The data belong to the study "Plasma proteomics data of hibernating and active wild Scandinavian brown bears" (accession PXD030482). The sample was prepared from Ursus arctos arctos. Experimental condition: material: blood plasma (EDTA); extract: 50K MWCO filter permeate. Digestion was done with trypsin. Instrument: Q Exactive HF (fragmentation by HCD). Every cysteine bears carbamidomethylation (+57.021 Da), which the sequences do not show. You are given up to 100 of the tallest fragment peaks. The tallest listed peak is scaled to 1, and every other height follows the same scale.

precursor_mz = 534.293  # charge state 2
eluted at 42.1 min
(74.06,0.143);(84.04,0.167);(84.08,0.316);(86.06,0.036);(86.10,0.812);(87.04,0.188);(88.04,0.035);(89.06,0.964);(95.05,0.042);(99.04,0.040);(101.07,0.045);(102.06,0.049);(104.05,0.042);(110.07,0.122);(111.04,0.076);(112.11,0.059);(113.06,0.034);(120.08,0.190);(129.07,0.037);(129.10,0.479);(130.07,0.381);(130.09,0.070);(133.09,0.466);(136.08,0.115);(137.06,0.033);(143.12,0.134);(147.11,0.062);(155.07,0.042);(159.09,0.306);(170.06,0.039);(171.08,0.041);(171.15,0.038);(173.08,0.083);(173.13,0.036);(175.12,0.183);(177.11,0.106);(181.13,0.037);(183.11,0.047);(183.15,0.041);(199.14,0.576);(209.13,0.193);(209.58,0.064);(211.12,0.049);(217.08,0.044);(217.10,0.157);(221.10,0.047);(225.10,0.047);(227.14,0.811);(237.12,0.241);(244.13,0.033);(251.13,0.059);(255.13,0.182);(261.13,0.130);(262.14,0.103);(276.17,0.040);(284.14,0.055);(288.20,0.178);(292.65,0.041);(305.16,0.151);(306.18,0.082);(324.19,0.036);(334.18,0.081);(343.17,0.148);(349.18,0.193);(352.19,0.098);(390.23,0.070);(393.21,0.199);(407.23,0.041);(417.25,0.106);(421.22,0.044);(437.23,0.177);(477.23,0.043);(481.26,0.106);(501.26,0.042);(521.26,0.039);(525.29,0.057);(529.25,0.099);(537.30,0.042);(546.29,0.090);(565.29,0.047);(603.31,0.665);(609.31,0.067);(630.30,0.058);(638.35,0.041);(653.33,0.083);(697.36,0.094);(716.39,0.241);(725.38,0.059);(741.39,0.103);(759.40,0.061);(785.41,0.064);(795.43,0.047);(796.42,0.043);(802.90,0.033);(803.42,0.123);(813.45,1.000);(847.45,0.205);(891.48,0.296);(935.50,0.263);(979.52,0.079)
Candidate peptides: {"[+26.0157]-VEPLEEVAR": 0.70}
Measured neutral mass: 1066.571 Da
Ions assigned: 813.45: y7, 86.10: immonium L/I, 227.14: a2, 603.31: y5, 716.39: y6, 237.12: b2-H2O, 175.12: y1, 255.13: b2, 84.04: immonium E-H2O, 352.19: b3, 334.18: b3-H2O, 102.06: immonium E, 795.43: y7-H2O, 796.42: y7-NH3, 407.23: y7²⁺, 324.19: a3